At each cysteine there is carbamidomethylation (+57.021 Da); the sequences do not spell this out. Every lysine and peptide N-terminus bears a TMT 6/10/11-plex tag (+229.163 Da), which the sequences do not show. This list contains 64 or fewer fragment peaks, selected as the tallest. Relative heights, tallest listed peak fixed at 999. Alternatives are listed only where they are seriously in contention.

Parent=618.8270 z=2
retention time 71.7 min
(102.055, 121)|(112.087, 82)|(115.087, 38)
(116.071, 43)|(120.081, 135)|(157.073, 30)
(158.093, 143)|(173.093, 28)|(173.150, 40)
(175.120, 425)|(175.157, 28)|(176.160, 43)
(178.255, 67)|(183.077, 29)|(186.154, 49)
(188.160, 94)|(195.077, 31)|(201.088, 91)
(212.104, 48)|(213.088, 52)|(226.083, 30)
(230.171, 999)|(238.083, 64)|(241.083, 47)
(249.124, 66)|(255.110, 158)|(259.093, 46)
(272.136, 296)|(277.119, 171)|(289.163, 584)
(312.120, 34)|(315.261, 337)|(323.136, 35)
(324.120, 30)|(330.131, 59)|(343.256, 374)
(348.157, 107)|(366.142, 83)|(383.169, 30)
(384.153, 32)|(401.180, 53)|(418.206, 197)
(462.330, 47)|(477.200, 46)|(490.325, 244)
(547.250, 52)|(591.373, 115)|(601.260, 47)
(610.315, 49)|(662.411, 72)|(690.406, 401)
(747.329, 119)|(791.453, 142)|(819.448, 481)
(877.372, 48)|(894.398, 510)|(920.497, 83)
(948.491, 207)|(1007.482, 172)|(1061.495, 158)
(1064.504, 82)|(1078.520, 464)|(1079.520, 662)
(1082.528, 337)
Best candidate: IFEAEENR - very strong
Chemical formula: C51[13C]4H86N13[15N]O18
Bond coverage: 6 of 7
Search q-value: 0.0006
Source protein: Dinitrogenase iron-molybdenum cofactor biosynthesis protein (Dhaf_1986, B8FRB1)
Residues: 25-32
Species: Desulfitobacterium hafniense
Precursor neutral mass: 1235.639 Da
Cleavage: one end was not made by the enzyme
Stretches of unproven order: E3-A4
Fragment matches:
- immonium E, 102.06
- immonium R-NH3, 112.09
- immonium F, 120.08
- y1-NH3, 158.09
- internal EA-CO, 173.09
- y1, 175.12
- internal EA-H2O, 183.08
- internal EA, 201.09
- whole tag, 230.17
- internal EE-H2O, 241.08
- internal FE-CO, 249.12
- internal EE, 259.09
- y2-NH3, 272.14
- internal FE, 277.12
- y2, 289.16
- internal EAE-H2O, 312.12
- a1, 315.26
- internal EAE, 330.13
- b1, 343.26
- internal FEA, 348.16
- y3-NH3, 401.18
- y3, 418.21
- a2, 462.33
- internal FEAE, 477.20
- b2, 490.33
- y4, 547.25
- a3, 591.37
- y5-NH3, 601.26
- p-NH3 2+, 610.32
- a4, 662.41
- b4, 690.41
- y6, 747.33
- a5, 791.45
- b5, 819.45
- y7-NH3, 877.37
- y7, 894.40
- a6, 920.50
- b6, 948.49

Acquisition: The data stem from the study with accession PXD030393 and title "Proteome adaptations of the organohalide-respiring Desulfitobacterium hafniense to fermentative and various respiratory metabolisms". The sample comes from Desulfitobacterium hafniense DCB-2. Conditions of this sample: strain: DCB-2; material: cells; extract: OFF-Gel peptide fraction; fraction: 01. Digestion enzyme: trypsin. These are HCD spectra acquired on Orbitrap Fusion Lumos.